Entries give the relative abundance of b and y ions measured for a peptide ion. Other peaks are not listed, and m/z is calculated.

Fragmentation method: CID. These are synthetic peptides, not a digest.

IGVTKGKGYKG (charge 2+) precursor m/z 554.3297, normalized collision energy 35
171.11 2 b2
204.13 3 y2
270.18 2 b3
369.22 1 y7^2+
371.23 6 b4
419.74 9 y8^2+
424.22 6 y4
469.28 14 y9^2+
497.79 32 y10^2+
499.32 7 b5
516.81 100 b10^2+
609.34 21 y6
684.44 5 b7
737.43 10 y7
741.46 1 b8
838.48 18 y8
904.53 11 b9
937.55 2 y9
994.57 2 y10

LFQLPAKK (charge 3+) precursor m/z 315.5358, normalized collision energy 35
147.11 2 y1
222.15 3 y4^2+
261.16 13 b2
278.69 4 y5^2+
342.72 32 y6^2+
346.24 1 y3
389.22 10 b3
416.26 100 y7^2+
443.30 8 y4
502.30 1 b4
556.38 2 y5

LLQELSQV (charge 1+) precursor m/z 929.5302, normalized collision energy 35
333.18 1 y3
355.23 4 b3
446.26 3 y4
484.28 17 b4
575.30 6 y5
597.36 59 b5
684.39 46 b6
703.36 15 y6
812.45 100 b7

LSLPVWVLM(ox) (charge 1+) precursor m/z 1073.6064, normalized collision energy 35
378.21 2 y3
510.33 2 b5
564.29 36 y4
663.35 2 y5
696.41 22 b6
760.41 100 y6
795.48 60 b7
873.49 26 y7
908.56 33 b8